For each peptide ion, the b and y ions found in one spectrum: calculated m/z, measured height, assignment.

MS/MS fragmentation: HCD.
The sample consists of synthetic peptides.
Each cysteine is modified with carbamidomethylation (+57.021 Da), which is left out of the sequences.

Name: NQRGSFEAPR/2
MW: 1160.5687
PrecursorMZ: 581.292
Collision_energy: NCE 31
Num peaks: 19
175.12 29 y_1
243.11 12 b_2
272.17 23 y_2
343.21 98 y_3
382.19 3 y_7²⁺
399.21 13 b_3
410.19 2 b_7²⁺
456.23 2 b_4
460.24 11 y_8²⁺
472.25 7 y_4
524.27 11 y_9²⁺
543.26 4 b_5
619.32 14 y_5
690.33 6 b_6
706.35 10 y_6
763.37 58 y_7
819.37 100 b_7
890.41 67 b_8
987.46 17 b_9

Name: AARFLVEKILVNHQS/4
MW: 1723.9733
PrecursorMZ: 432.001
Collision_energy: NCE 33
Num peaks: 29
106.05 100 y_1
143.08 5 b_2
150.09 2 b_3²⁺
234.11 14 y_2
280.17 5 b_5²⁺
299.18 43 b_3
349.19 4 y_6²⁺
371.17 29 y_3
446.25 43 b_4
452.28 5 b_12³⁺
458.27 5 b_8²⁺
469.77 11 y_8²⁺
485.21 34 y_4
514.82 30 b_9²⁺
534.30 9 y_9²⁺
551.99 5 y_14³⁺
559.34 71 b_5
571.36 14 b_10²⁺
583.83 7 y_10²⁺
584.28 29 y_5
640.37 12 y_11²⁺
658.40 23 b_6
697.36 34 y_6
746.44 4 b_13²⁺
787.45 30 b_7
810.45 20 y_7
915.54 11 b_8
938.54 4 y_8
1028.63 4 b_9

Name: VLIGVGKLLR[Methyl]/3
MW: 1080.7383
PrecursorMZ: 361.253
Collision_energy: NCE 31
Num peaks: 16
189.13 22 y_1
213.16 15 b_2
272.20 5 y_4²⁺
300.71 30 y_5²⁺
302.22 14 y_2
350.25 20 y_6²⁺
378.76 76 y_7²⁺
383.27 2 b_4
415.30 42 y_3
435.30 33 y_8²⁺
491.84 5 y_9²⁺
543.40 13 y_4
600.42 100 y_5
699.49 14 y_6
756.51 83 y_7
869.59 4 y_8

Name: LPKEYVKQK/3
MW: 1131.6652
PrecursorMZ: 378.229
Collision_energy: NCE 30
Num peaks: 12
147.11 8 y_1
211.14 5 b_2
275.17 11 y_2
397.72 2 y_6²⁺
403.27 18 y_3
461.77 32 y_7²⁺
502.33 6 y_4
510.30 100 y_8²⁺
631.34 3 b_5
665.40 15 y_5
794.44 42 y_6
922.54 12 y_7

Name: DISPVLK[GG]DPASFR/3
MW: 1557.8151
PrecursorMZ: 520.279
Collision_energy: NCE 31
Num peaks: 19
175.12 10 y_1
229.12 42 b_2
289.16 28 y_5²⁺
316.15 15 b_3
322.19 3 y_2
409.22 22 y_3
467.74 9 y_7²⁺
480.26 12 y_4
524.28 24 y_8²⁺
540.29 4 b_9²⁺
573.82 7 y_9²⁺
577.31 100 y_5
622.34 71 y_10²⁺
625.36 2 b_6
665.86 45 y_11²⁺
692.34 37 y_6
934.47 31 y_7
1047.56 31 y_8
1146.63 8 y_9

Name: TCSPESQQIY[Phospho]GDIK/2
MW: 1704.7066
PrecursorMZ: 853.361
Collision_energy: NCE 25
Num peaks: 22
147.11 10 y_1
260.20 20 y_2
262.09 46 b_2
349.12 35 b_3
432.25 13 y_4
575.21 8 b_5
675.27 32 y_5
679.31 100 y_11²⁺
722.82 83 y_12²⁺
788.36 13 y_6
790.30 4 b_7
802.84 10 y_13²⁺
916.42 12 y_7
918.36 4 b_8
1031.45 11 b_9
1044.48 4 y_8
1131.51 38 y_9
1260.55 4 y_10
1274.48 3 b_10
1357.60 71 y_11
1444.64 50 y_12
1446.52 8 b_12

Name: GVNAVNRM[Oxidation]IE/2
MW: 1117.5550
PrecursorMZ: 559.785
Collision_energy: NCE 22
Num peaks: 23
148.06 33 y_1
157.10 30 b_2
261.14 26 y_2
271.14 53 b_3
342.18 70 b_4
356.20 3 b_7²⁺
389.20 3 y_6²⁺
408.18 3 y_3
424.72 3 y_7²⁺
429.72 66 b_8²⁺
441.25 34 b_5
481.74 100 y_8²⁺
486.26 63 b_9²⁺
531.27 6 y_9²⁺
555.29 4 b_6
564.28 15 y_4
678.32 77 y_5
711.39 6 b_7
777.39 53 y_6
848.43 25 y_7
858.43 25 b_8
962.47 28 y_8
971.51 13 b_9

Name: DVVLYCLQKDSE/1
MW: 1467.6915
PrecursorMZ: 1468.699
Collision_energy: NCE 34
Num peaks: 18
215.10 27 b_2
235.09 1 y_2
314.17 100 b_3
427.26 71 b_4
478.21 42 y_4
590.32 31 b_5
606.27 21 y_5
719.36 19 y_6
750.35 20 b_6
863.43 8 b_7
879.39 24 y_7
991.49 2 b_8
1042.45 12 y_8
1119.59 2 b_9
1155.54 7 y_9
1234.61 14 b_10
1254.60 2 y_10
1321.65 4 b_11

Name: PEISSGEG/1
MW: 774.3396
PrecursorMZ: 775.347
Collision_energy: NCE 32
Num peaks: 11
205.08 3 y_2
227.10 100 b_2
262.10 4 y_3
340.19 35 b_3
349.14 5 y_4
427.22 13 b_4
436.17 6 y_5
514.25 4 b_5
549.25 9 y_6
571.27 2 b_6
700.31 5 b_7

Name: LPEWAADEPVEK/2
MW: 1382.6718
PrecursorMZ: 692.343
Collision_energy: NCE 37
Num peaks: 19
147.11 14 y_1
211.14 25 b_2
276.16 28 y_2
340.19 19 b_3
375.22 7 y_3
472.28 100 y_4
526.27 4 b_4
597.30 3 b_5
601.32 21 y_5
635.80 4 y_11²⁺
668.34 2 b_6
716.35 15 y_6
783.37 4 b_7
787.38 27 y_7
858.42 34 y_8
912.41 6 b_8
1044.50 24 y_9
1173.54 10 y_10
1270.59 2 y_11

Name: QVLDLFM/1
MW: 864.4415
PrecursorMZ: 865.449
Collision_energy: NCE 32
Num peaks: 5
228.13 95 b_2
297.13 32 y_2
341.22 36 b_3
456.25 100 b_4
569.33 32 b_5

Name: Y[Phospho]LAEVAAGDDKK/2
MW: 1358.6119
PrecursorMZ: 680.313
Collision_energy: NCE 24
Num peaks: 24
147.11 7 y_1
275.21 24 y_2
357.12 44 b_2
390.23 10 y_3
402.22 2 y_8²⁺
428.16 31 b_3
466.74 4 y_9²⁺
502.26 52 y_10²⁺
505.26 3 y_4
557.20 41 b_4
558.80 10 y_11²⁺
562.28 31 y_5
633.32 39 y_6
656.27 35 b_5
704.36 100 y_7
727.31 17 b_6
798.34 12 b_7
803.43 60 y_8
855.36 1 b_8
932.47 39 y_9
970.39 6 b_9
1003.51 43 y_10
1085.42 12 b_10
1213.51 4 b_11

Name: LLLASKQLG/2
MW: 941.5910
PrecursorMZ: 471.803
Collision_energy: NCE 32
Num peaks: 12
189.12 6 y_2
227.18 100 b_2
317.18 8 y_3
340.26 11 b_3
358.72 5 y_7²⁺
445.28 14 y_4
532.31 37 y_5
603.35 47 y_6
626.42 6 b_6
716.43 54 y_7
754.48 16 b_7
829.51 9 y_8

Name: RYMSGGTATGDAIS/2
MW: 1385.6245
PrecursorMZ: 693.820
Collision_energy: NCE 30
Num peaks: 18
219.13 18 y_2
320.17 2 b_2
377.17 2 b_7²⁺
412.69 9 b_8²⁺
451.21 9 b_3
463.21 23 b_9²⁺
538.24 7 b_4
549.24 34 b_11²⁺
584.76 20 b_12²⁺
595.27 4 b_5
641.30 3 b_13²⁺
652.29 4 b_6
753.33 17 b_7
824.37 49 b_8
925.42 14 b_9
982.44 6 b_10
1097.47 49 b_11
1168.51 100 b_12